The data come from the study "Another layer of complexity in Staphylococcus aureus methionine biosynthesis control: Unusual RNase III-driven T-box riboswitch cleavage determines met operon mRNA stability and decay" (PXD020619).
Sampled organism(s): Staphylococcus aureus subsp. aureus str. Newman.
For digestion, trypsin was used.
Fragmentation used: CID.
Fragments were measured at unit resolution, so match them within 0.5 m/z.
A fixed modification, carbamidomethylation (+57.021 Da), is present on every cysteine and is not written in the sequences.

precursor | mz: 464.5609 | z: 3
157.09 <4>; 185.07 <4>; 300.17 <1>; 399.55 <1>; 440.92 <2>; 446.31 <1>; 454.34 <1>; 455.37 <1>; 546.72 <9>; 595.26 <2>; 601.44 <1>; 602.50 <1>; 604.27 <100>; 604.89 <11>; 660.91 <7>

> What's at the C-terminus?
R = arginine.

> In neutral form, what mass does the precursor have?
1390.661 Da; that is (m/z − 1.00728) times 3.

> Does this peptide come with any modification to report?
Yes, this peptide carries a heavy SILAC label on R11.

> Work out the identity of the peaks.
| m/z | ion |
|---|---|
| 546.72 | y8++ |
| 660.91 | y10++ +LD |
| 157.09 | a2 |
| 604.27 | y9++ or b10++ |

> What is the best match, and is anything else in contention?
#1 ALDYMYEIAHR(+10): confident